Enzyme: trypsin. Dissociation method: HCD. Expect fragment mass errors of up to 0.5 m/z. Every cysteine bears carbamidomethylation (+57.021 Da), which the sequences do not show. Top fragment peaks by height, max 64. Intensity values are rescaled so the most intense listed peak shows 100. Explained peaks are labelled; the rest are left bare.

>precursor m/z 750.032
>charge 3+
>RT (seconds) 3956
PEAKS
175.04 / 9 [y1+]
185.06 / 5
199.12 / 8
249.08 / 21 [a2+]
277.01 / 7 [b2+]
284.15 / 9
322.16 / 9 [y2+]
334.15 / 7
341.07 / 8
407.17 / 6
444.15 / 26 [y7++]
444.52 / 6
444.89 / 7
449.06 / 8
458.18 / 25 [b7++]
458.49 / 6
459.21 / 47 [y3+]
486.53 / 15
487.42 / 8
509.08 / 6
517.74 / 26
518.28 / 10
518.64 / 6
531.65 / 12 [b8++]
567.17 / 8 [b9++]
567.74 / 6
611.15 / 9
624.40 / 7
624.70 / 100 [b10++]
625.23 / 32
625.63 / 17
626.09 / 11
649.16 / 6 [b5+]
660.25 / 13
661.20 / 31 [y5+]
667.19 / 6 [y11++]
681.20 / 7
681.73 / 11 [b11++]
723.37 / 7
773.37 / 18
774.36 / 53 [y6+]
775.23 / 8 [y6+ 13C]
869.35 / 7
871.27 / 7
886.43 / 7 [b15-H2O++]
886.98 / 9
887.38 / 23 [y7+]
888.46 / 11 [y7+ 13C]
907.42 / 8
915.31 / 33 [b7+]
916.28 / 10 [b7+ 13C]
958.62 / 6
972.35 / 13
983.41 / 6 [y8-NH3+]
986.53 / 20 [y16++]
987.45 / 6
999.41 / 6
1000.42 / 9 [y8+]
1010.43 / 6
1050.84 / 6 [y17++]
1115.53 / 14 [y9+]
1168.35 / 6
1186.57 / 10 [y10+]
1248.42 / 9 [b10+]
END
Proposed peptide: FETDREHFADLLLSN[Deamidated]HFR
How sure: highly likely, 95%
Other contenders: none close
Modified residues: deamidation on N15
Calculated mass: 2247.0709 Da
Matched intensity: 61%
Bond coverage: 13 of 17
Measured neutral mass: 2247.074 Da